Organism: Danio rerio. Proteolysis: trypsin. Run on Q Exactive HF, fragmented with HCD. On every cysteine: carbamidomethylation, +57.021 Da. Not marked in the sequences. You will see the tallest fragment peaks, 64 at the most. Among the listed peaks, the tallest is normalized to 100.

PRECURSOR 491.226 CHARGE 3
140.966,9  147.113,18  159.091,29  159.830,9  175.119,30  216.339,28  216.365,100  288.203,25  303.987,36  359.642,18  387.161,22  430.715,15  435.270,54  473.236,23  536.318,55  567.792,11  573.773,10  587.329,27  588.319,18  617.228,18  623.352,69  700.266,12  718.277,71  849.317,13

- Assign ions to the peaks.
  - 175.119: y1 +R
- 288.203: y2 +I
- 435.270: y3 +F
- 536.318: y4 +T
- 623.352: y5 +S
- 718.277: b7
- 359.642: b7²⁺
- 849.317: b8 +M
- 700.266: b7-H2O

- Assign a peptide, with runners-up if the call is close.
  TGSHGYDMSTFIR
Confidence in the match: 0.99

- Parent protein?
  Clathrin coat assembly protein AP180 isoform X1 (snap91a, A0A8N7T6A8), residues 113 to 125.

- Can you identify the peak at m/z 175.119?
  The signal at m/z 175.119 is annotated y1: the last residue (R), charge 1+.

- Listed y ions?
  y1, y2, y3, y4 and y5.

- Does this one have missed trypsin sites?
  Zero.